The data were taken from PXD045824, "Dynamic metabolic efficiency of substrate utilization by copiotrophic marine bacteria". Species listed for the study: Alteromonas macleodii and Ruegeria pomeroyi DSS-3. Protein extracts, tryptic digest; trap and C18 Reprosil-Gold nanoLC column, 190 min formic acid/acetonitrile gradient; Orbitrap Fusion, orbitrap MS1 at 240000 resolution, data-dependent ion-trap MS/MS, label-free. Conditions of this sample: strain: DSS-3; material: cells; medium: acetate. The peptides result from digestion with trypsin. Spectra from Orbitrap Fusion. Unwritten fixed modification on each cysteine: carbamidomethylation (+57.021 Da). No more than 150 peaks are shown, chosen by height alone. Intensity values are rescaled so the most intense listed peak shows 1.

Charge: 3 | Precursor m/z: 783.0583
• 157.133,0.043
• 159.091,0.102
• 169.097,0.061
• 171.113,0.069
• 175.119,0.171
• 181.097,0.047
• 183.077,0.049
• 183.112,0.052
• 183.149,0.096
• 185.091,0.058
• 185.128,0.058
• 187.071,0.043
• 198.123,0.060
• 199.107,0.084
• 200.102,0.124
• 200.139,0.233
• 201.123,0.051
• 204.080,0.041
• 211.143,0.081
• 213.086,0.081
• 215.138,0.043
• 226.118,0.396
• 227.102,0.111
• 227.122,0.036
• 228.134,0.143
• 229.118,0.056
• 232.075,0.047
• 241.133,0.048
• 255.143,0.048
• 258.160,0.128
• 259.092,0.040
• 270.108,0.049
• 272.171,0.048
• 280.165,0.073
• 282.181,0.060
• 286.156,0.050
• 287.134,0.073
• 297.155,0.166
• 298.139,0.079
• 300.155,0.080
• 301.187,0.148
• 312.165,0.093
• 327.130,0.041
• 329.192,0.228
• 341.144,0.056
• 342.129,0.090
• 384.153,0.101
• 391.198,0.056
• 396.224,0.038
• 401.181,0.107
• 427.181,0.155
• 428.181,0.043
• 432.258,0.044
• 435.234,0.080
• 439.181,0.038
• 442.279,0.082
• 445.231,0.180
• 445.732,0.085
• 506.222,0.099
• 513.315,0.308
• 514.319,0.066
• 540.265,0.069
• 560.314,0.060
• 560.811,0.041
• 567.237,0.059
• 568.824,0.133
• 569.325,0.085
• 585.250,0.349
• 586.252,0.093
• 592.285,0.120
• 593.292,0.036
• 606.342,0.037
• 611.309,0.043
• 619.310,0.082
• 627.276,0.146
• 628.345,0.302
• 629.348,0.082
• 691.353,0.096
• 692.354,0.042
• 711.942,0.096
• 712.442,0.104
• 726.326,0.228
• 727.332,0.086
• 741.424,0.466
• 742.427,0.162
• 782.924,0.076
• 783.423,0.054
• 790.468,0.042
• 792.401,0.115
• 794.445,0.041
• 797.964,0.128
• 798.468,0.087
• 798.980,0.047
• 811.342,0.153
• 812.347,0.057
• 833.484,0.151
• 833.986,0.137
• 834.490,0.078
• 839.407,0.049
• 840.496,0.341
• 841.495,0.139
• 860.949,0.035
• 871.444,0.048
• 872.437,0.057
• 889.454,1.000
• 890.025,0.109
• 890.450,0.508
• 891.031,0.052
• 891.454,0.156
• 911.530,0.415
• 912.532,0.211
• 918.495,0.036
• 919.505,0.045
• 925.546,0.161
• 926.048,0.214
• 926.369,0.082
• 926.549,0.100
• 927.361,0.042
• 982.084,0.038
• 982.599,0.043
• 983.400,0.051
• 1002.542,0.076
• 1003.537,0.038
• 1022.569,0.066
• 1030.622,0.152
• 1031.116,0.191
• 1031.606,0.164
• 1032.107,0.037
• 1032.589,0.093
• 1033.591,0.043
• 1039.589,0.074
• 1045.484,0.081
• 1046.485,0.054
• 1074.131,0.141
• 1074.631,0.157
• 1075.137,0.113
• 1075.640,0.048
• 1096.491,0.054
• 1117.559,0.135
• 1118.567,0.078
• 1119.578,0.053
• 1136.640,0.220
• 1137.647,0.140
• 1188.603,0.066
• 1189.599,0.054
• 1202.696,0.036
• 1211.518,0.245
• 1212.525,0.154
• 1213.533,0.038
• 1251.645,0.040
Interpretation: WVDPEPDGSLDPQAVLDAIGPR - 99%
Elemental formula: C104H159N27O35; Calculated mass: 2346.1492 Da; Mass error: +1.7 ppm; Share of listed intensity explained: 37%; Bond coverage: 16 of 21; Source protein: Cysteine desulfurase (sufS, Q5LRV9); Protein positions: 142-163; Taxon: Ruegeria pomeroyi; Stretches of unproven order: W1-V2, P4-E5, P6-S9
Ions assigned:
159.091 immonium W
175.119 y1
255.143 y2-NH3
258.160 a2
270.108 internal-PDG
272.171 y2
286.156 b2
297.155 internal-PQA
300.155 internal-LDA
312.165 y3-NH3
329.192 y3
341.144 internal-DPQ
342.129 internal-DPE
396.224 internal-PQAV
401.181 b3
439.181 internal-DPEP
442.279 y4
513.315 y5
514.319 y5+i
560.314 y11-NH3^2
560.811 y11-NH3^2+i
568.824 y11^2
569.325 y11^2+i
585.250 internal-PDGSLD
586.252 internal-PDGSLD+i
611.309 y6-NH3
627.276 b5
628.345 y6
629.348 y6+i
741.424 y7
742.427 y7+i
840.496 y8
841.495 y8+i
860.949 y17^2
911.530 y9
912.532 y9+i
983.400 b9
1022.569 y10-NH3
1039.589 y10
1096.491 b10
1136.640 y11
1137.647 y11+i
1211.518 b11
1212.525 b11+i
1213.533 b11+2i